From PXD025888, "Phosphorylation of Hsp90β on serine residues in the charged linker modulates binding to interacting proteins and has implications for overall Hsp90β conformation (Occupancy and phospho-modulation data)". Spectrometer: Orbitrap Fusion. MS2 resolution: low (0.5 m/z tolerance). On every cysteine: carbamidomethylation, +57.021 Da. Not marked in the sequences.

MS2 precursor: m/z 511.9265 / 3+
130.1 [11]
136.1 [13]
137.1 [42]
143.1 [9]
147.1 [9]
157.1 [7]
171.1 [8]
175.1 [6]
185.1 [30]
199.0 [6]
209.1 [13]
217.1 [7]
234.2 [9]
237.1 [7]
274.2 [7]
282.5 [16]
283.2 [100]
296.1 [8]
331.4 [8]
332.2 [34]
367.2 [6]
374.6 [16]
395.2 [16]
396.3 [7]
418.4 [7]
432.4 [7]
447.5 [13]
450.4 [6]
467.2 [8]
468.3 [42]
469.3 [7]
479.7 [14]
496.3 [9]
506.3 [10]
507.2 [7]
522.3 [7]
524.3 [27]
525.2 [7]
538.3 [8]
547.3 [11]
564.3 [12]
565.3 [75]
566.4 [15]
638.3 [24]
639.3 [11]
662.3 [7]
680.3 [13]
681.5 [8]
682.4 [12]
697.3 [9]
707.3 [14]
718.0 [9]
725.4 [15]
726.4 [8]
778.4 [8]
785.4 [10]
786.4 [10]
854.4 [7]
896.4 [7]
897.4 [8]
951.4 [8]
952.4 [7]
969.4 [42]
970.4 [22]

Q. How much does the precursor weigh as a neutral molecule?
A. Multiplying (m/z − 1.00728) by 3 gives a neutral mass of 1532.758 Da.

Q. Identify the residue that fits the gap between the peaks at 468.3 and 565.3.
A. Here the gap is 97.0, a match for proline (P) with its residue mass of 97.1.

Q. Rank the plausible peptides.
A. R[+10.0083]EVENSEDPK[+8.0142]FR[+10.0083] (0.99)

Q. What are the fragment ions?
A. 185.1 (y1), 283.2 (y4²⁺), 296.1 (b2), 332.2 (y2), 367.2 (a3), 395.2 (b3), 468.3 (y3), 469.3 (y3+i), 496.3 (a4), 524.3 (b4), 525.2 (b4+i), 547.3 (y4-H2O), 565.3 (y4), 566.4 (y4+i), 638.3 (b5), 639.3 (b5+i), 662.3 (y5-H2O), 680.3 (y5), 707.3 (b6-H2O), 725.4 (b6), 726.4 (b6+i), 854.4 (b7), 896.4 (y7), 951.4 (b8-H2O), 969.4 (b8), 970.4 (b8+i)

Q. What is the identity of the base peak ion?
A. m/z 283.2 represents y4²⁺, namely the last 4 residues (PKFR), charge 2+.

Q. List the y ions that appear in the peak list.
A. y1, y2, y3, y4, y5 and y7.

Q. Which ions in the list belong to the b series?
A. b2, b3, b4, b5, b6, b7 and b8.